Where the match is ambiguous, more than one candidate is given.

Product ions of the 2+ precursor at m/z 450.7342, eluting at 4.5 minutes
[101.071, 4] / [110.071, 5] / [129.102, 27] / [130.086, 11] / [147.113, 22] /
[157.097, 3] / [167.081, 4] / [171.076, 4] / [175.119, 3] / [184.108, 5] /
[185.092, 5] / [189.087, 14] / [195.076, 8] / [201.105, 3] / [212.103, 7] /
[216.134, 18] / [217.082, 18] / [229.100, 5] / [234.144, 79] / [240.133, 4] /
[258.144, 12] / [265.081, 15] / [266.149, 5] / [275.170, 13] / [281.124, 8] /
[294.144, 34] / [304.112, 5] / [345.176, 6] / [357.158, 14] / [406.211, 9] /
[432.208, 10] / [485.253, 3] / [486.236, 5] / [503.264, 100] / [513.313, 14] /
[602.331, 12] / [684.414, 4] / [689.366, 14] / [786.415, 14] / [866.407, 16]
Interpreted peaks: 503.264 y4+, 129.102 y1-H2O+, 147.113 y1+, 357.158 internal PMQ, 689.366 y6+, 786.415 y7+, 275.170 y2+, 258.144 y2-NH3+, 602.331 y5+, 130.086 y1-NH3+, 406.211 y3+, 195.076 b2-NH3+, 281.124 b3-H2O+, 212.103 b2+, 185.092 internal PS, 486.236 y4-NH3+, 184.108 a2+, 229.100 internal PM, 101.071 imm. Q, 167.081 internal PS-H2O, 157.097 internal PS-CO, 201.105 internal PM-CO, 485.253 y4-H2O+
Rank 1: NPSVPMQK
Match confidence: 0.99
Lower-ranked matches: none in contention
PTMs: none; Calculated monoisotopic mass: 899.4535 Da; Precursor error: +0.4 ppm; Explained intensity: 55%; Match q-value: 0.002; Stretches of unproven order: none

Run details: The protein sample was treated with trypsin for digestion. These spectra were measured on Orbitrap Fusion Lumos.